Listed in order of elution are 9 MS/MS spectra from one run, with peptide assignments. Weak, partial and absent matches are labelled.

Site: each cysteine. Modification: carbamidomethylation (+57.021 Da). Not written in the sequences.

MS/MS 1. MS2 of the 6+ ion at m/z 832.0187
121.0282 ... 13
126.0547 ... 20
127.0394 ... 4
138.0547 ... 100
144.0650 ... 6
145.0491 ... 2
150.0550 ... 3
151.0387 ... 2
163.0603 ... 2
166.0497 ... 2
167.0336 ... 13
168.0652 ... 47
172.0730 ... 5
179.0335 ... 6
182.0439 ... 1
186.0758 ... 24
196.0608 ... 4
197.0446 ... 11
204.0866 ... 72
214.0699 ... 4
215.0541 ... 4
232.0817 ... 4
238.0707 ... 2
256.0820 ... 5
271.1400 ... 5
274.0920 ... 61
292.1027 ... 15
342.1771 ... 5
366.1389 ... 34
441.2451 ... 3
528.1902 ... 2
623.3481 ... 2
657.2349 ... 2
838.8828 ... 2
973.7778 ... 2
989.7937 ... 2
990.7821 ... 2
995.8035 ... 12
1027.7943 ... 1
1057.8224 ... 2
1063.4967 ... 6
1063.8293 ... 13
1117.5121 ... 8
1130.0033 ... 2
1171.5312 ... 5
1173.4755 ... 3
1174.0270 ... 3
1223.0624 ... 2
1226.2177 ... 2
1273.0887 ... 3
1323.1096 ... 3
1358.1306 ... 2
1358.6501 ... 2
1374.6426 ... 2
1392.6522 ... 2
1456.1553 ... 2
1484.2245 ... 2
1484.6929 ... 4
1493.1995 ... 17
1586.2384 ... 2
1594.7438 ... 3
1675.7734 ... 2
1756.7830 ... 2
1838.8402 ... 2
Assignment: not identified
Precursor neutral mass: 4986.069 Da

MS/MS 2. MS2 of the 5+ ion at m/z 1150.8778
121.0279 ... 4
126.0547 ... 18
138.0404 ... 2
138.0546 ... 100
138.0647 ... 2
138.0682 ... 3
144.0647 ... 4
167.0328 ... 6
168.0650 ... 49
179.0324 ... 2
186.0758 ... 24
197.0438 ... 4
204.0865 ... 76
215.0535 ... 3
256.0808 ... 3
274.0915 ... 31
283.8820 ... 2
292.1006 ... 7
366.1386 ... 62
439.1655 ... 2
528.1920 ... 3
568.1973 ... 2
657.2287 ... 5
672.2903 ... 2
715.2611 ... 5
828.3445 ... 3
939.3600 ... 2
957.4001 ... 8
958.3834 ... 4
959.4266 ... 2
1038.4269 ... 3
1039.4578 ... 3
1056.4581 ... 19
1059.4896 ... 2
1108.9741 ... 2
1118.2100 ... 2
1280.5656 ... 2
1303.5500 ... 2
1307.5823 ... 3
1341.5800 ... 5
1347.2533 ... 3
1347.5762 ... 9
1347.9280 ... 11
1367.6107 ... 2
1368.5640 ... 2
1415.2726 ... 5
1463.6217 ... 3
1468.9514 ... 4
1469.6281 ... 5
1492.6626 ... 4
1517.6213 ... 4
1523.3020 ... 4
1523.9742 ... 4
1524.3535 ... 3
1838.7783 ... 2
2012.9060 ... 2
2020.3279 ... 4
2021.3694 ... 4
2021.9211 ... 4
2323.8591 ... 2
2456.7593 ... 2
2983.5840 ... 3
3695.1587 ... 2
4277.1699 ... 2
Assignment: EGDHEFLEVPEAQEDVEATFPVHQPGN(HexNAc4Hex5NeuAc1)YSCSYR
Confidence in the match: 90%
Mods: an N-glycan of composition HexNAc4Hex5NeuAc1 on N27
Theoretical neutral mass: 5749.3467 Da
Explained intensity: 75%
Precursor neutral mass: 5749.353 Da
Order not shown by the fragments: E1-H4, P10-V16, E17-V22, H23-Q24, P25-Y28, S29-R33
Peak assignments: 138.0546: oxonium HexNAc fragment | 144.0647: oxonium HexNAc fragment | 168.0650: oxonium HexNAc-2H2O | 186.0758: oxonium HexNAc-H2O | 204.0865: oxonium HexNAc | 274.0915: oxonium NeuAc-H2O | 292.1006: oxonium NeuAc | 366.1386: oxonium HexHexNAc | 439.1655: b4 | 528.1920: oxonium Hex2HexNAc | 568.1973: b5 | 657.2287: oxonium HexHexNAcNeuAc | 672.2903: y5 | 715.2611: b6 | 828.3445: b7 | 957.4001: b8 | 1056.4581: b9 | 1347.2533: Y1 3+ | 1347.5762: Y1 3+ iso1 | 1367.6107: b24 2+ | 1368.5640: y11 | 1463.6217: b13-H2O | 1468.9514: Y3 3+ | 1492.6626: b27-H2O 2+ | 2012.9060: y17

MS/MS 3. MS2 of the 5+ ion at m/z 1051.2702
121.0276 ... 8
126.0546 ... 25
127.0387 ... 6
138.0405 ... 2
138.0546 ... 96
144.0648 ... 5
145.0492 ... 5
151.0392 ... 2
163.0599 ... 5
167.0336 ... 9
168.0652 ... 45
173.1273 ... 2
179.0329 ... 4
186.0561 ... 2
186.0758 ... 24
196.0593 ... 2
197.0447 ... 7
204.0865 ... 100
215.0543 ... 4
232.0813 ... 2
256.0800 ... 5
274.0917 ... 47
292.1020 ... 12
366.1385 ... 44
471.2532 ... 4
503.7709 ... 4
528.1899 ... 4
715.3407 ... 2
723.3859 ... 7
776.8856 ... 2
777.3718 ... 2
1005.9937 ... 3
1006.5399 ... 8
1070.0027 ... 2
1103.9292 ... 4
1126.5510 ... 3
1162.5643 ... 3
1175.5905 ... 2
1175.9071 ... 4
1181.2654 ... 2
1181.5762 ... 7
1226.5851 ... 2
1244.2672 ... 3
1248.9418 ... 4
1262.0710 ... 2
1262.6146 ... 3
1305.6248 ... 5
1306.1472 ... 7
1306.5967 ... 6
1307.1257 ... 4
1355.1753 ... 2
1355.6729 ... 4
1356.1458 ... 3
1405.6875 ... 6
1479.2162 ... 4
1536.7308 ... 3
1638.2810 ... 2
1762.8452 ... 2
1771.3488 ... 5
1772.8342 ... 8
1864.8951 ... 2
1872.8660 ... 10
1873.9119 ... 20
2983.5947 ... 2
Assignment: SLGNVN(HexNAc3Hex5NeuAc1)FTVSAEALESQELCGTEVPSVPEHGRK
Confidence in the match: 90%
Mods: an N-glycan of composition HexNAc3Hex5NeuAc1 on N6
Theoretical neutral mass: 5251.3131 Da
Explained intensity: 70%
Precursor neutral mass: 5251.315 Da
Order not shown by the fragments: S1-V5, S10-A11, E12-A13, E15-L19, C20-V24, P25-V27, P28-K33
Peak assignments: 138.0546: oxonium HexNAc fragment | 144.0648: oxonium HexNAc fragment | 168.0652: oxonium HexNAc-2H2O | 173.1273: a2 | 186.0758: oxonium HexNAc-H2O | 204.0865: oxonium HexNAc | 274.0917: oxonium NeuAc-H2O | 292.1020: oxonium NeuAc | 366.1385: oxonium HexHexNAc | 471.2532: b5 | 503.7709: y9 2+ | 528.1899: oxonium Hex2HexNAc | 715.3407: b7-NH3 | 723.3859: y6 | 776.8856: y14 2+ | 1006.5399: y9 | 1070.0027: y19 2+ | 1126.5510: y20 2+ | 1181.2654: Y0 3+ | 1226.5851: y22 2+ | 1248.9418: Y1 3+ | 1305.6248: y24 2+ | 1355.1753: y25 2+ | 1355.6729: y25 2+ iso1 | 1405.6875: y26 2+ | 1479.2162: y27 2+ | 1771.3488: Y0 2+

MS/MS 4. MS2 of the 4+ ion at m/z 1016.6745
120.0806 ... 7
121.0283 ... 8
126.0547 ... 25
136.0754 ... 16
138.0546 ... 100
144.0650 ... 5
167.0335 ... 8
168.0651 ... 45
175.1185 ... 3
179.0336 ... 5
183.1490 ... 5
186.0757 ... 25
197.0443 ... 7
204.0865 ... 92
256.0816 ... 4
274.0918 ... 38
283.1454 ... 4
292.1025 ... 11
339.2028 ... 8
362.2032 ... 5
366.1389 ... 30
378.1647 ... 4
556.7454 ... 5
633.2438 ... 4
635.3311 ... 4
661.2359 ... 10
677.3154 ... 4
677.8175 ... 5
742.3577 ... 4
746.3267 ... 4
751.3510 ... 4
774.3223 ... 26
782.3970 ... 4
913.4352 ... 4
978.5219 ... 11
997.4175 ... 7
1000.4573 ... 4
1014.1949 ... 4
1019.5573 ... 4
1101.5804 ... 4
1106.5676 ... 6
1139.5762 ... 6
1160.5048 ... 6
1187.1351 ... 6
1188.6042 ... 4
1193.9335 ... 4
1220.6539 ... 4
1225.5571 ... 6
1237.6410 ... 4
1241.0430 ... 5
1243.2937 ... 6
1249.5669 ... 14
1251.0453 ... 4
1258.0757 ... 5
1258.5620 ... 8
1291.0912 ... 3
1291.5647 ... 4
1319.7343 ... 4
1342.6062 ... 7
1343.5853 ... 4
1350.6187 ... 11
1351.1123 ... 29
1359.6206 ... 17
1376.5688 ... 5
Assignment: QQQHLFGSNVTDCSGNFCLFR, carrying an N-glycan of composition HexNAc3Hex4NeuAc1 (+1548.545 Da) at an undetermined site
Confidence in the match: 90%
Precursor neutral mass: 4062.669 Da
Peak assignments: 120.0806: immonium F | 138.0546: oxonium HexNAc fragment | 144.0650: oxonium HexNAc fragment | 168.0651: oxonium HexNAc-2H2O | 175.1185: y1 | 186.0757: oxonium HexNAc-H2O | 204.0865: oxonium HexNAc | 274.0918: oxonium NeuAc-H2O | 292.1025: oxonium NeuAc | 366.1389: oxonium HexHexNAc | 635.3311: b5 | 742.3577: y5 | 782.3970: b6 | 913.4352: y7 | 1000.4573: y8 | 1139.5762: b10 | 1160.5048: y9 | 1258.0757: Y0 2+ | 1359.6206: Y1 2+ | 1376.5688: y11

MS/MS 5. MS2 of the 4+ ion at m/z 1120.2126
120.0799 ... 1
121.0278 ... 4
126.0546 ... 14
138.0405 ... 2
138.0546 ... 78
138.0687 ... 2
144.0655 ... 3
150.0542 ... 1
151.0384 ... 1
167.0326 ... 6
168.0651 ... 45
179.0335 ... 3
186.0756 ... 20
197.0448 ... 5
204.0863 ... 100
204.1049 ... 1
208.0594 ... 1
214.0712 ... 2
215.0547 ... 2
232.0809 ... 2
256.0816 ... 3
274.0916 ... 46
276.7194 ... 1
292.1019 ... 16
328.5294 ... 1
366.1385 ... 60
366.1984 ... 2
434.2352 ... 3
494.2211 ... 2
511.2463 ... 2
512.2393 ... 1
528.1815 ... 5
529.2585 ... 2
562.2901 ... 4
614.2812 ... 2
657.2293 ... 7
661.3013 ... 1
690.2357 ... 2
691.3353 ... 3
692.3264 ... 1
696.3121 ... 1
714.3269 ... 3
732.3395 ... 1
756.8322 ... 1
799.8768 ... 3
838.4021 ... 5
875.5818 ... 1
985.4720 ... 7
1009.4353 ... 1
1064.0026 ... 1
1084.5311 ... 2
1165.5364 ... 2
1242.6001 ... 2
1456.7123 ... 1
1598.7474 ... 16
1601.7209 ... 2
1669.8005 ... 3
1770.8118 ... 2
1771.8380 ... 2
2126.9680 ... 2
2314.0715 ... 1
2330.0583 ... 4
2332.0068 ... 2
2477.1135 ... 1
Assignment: ENLTAPGSDSAVFFEQGTTR with an N-glycan of about 2351 Da, composition not settled
Confidence in the match: 90%
Precursor neutral mass: 4476.821 Da
Peak assignments: 120.0799: immonium F | 138.0546: oxonium HexNAc fragment | 144.0655: oxonium HexNAc fragment | 168.0651: oxonium HexNAc-2H2O | 186.0756: oxonium HexNAc-H2O | 204.0863: oxonium HexNAc | 366.1385: oxonium HexHexNAc | 434.2352: y4 | 511.2463: b5-H2O | 512.2393: b5-NH3 | 529.2585: b5 | 562.2901: y5 | 691.3353: y6 | 714.3269: y13-NH3 2+ | 799.8768: y15 2+ | 838.4021: y7 | 985.4720: y8 | 1064.0026: Y0 2+ | 1084.5311: y9 | 1165.5364: Y1 2+ | 1242.6001: y11 | 1598.7474: y15 | 1669.8005: y16 | 1770.8118: y17 | 2126.9680: Y0 | 2330.0583: Y1

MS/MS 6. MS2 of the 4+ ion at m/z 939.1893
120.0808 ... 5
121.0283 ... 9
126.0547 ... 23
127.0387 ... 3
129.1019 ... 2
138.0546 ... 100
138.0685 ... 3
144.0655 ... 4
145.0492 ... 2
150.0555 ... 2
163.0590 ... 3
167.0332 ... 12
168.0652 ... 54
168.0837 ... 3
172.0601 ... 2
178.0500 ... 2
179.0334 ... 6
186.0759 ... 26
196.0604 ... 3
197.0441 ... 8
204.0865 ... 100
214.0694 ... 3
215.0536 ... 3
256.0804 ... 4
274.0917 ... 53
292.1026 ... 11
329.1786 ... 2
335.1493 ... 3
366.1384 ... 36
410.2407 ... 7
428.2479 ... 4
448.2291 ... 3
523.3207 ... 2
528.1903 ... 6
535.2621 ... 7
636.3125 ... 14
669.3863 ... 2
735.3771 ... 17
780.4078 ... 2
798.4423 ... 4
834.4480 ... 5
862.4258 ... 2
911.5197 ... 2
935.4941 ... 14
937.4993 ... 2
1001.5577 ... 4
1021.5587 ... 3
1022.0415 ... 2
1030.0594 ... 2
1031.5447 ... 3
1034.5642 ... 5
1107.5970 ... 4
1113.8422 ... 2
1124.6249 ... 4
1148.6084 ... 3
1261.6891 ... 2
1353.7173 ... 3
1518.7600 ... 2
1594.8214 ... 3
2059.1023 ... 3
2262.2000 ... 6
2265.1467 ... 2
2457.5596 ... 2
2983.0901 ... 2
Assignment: GIASVLQELNVTVVTSLCR carrying about 1695 Da of N-glycan of unsettled composition
Confidence in the match: 90%
Precursor neutral mass: 3752.728 Da
Peak assignments: 138.0546: oxonium HexNAc fragment | 144.0655: oxonium HexNAc fragment | 168.0652: oxonium HexNAc-2H2O | 186.0759: oxonium HexNAc-H2O | 204.0865: oxonium HexNAc | 274.0917: oxonium NeuAc-H2O | 292.1026: oxonium NeuAc | 329.1786: b4 | 335.1493: y2 | 366.1384: oxonium HexHexNAc | 410.2407: b5-H2O | 428.2479: b5 | 448.2291: y3 | 523.3207: b6-H2O | 528.1903: oxonium Hex2HexNAc | 535.2621: y4 | 636.3125: y5 | 669.3863: b7 | 735.3771: y6 | 798.4423: b8 | 834.4480: y7 | 911.5197: b9 | 935.4941: y8 | 1001.5577: y18 2+ | 1030.0594: Y0 2+ | 1034.5642: y9 | 1107.5970: b11-NH3 | 1124.6249: b11 | 1148.6084: y10 | 1261.6891: y11 | 2059.1023: Y0 | 2262.2000: Y1

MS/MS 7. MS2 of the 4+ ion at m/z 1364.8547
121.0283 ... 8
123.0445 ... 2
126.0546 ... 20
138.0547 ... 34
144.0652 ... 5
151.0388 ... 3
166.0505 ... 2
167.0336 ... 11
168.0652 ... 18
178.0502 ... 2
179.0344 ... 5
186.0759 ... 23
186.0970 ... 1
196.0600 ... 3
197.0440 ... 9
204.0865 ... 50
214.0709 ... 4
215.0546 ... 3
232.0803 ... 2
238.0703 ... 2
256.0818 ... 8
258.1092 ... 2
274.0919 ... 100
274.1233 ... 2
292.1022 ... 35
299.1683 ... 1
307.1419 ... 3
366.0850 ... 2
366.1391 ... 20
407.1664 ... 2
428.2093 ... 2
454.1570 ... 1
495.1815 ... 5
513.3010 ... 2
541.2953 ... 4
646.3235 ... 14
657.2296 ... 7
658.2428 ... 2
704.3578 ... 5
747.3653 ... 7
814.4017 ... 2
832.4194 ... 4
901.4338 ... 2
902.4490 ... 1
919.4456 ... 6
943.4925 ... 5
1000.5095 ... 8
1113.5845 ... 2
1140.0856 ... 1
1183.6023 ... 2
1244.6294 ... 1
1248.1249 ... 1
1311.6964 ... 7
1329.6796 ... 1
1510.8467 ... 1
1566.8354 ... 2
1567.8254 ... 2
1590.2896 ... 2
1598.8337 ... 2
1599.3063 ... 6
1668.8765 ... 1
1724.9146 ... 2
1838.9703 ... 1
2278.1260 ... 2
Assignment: GIQELYGASPDIDLGTGPTPTLGPVTPEICK plus O-linked sugar of composition HexNAc3Hex3NeuAc4 (+2259.778 Da), site not determined
Confidence in the match: 90%
Precursor neutral mass: 5455.390 Da
Peak assignments: 138.0547: oxonium HexNAc fragment | 144.0652: oxonium HexNAc fragment | 168.0652: oxonium HexNAc-2H2O | 186.0759: oxonium HexNAc-H2O | 204.0865: oxonium HexNAc | 258.1092: internal-QE | 274.0919: oxonium NeuAc-H2O | 274.1233: internal-IC | 292.1022: oxonium NeuAc | 299.1683: b3 | 307.1419: y2 | 366.1391: oxonium HexHexNAc | 428.2093: b4 | 513.3010: a5 | 541.2953: b5 | 646.3235: y5 | 657.2296: oxonium HexHexNAcNeuAc | 704.3578: b6 | 747.3653: y6 | 814.4017: b8-H2O | 832.4194: b8 | 901.4338: b9-H2O | 919.4456: b9 | 943.4925: y8 | 1000.5095: y9 | 1113.5845: y10 | 1244.6294: b12 | 1311.6964: y12 | 1566.8354: y15 | 1567.8254: y15 iso1 | 1598.8337: Y0 2+ | 1724.9146: y17 | 2278.1260: y22

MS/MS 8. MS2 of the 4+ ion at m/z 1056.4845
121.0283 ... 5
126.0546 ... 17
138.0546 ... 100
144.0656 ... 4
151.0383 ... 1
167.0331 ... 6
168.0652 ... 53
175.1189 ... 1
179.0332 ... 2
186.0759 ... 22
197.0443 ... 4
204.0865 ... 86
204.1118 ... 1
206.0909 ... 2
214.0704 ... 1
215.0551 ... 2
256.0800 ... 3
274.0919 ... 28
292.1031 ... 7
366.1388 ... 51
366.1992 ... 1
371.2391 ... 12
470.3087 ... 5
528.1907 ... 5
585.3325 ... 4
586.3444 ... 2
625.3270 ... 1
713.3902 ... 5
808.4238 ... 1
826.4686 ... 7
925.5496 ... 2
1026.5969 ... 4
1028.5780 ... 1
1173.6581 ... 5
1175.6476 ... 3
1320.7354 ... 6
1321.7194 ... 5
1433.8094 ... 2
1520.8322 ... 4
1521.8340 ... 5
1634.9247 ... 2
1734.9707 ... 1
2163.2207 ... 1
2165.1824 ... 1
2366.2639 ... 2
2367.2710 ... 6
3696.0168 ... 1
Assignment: VSNQTLSLFFTVLQDVPVR with an N-glycan of about 2060 Da, composition not settled
Confidence in the match: 90%
Precursor neutral mass: 4221.909 Da
Peak assignments: 138.0546: oxonium HexNAc fragment | 144.0656: oxonium HexNAc fragment | 168.0652: oxonium HexNAc-2H2O | 175.1189: y1 | 186.0759: oxonium HexNAc-H2O | 204.0865: oxonium HexNAc | 274.0919: oxonium NeuAc-H2O | 292.1031: oxonium NeuAc | 366.1388: oxonium HexHexNAc | 371.2391: y3 | 470.3087: y4 | 528.1907: oxonium Hex2HexNAc | 585.3325: y5 | 625.3270: b6-H2O | 713.3902: y6 | 826.4686: y7 | 925.5496: y8 | 1026.5969: y9 | 1173.6581: y10 | 1320.7354: y11 | 1433.8094: y12 | 1520.8322: y13 | 1521.8340: y13 iso1 | 1734.9707: y15 | 2163.2207: Y0 | 2366.2639: Y1

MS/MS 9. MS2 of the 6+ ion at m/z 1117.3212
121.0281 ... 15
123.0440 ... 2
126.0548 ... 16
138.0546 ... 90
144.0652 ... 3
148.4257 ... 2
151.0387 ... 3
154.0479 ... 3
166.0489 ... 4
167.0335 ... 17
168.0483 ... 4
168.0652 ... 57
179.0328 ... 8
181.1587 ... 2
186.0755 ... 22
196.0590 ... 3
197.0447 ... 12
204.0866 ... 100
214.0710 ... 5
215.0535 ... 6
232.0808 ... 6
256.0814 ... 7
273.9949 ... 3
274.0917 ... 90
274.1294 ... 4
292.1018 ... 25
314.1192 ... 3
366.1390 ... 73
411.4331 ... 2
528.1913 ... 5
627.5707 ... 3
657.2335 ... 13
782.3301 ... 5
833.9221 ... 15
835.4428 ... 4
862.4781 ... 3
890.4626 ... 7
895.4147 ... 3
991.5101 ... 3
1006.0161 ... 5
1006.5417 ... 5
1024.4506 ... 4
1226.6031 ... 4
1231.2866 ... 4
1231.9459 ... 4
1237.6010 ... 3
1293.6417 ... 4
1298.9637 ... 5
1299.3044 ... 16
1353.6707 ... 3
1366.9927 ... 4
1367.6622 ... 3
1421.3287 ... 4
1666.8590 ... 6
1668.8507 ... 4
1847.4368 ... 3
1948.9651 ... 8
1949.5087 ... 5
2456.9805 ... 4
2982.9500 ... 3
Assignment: ADTHDEILEGLNFNLTEIPEAQIHEGFQELLR with an N-glycan of about 3007 Da, composition not settled
Confidence in the match: 90%
Precursor neutral mass: 6697.884 Da
Peak assignments: 138.0546: oxonium HexNAc fragment | 144.0652: oxonium HexNAc fragment | 168.0652: oxonium HexNAc-2H2O | 186.0755: oxonium HexNAc-H2O | 204.0866: oxonium HexNAc | 274.0917: oxonium NeuAc-H2O | 292.1018: oxonium NeuAc | 366.1390: oxonium HexHexNAc | 528.1913: oxonium Hex2HexNAc | 657.2335: oxonium HexHexNAcNeuAc | 782.3301: b7 | 833.9221: y14 2+ | 862.4781: y7 | 890.4626: y15 2+ | 895.4147: b8 | 991.5101: y8 | 1024.4506: b9 | 1231.2866: Y0 3+ | 1298.9637: Y1 3+ | 1299.3044: Y1 3+ iso1 | 1666.8590: y14

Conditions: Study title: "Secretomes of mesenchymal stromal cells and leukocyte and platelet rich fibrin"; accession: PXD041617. Source species: Homo sapiens. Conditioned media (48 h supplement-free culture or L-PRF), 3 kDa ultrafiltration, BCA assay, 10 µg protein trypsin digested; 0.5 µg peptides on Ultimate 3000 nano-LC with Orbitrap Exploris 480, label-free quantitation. Sample conditions: material: L-PRF conditioned medium; extract: conditioned medium, 3 kDa ultrafiltration. The proteins underwent trypsin digestion. Fragmentation = HCD.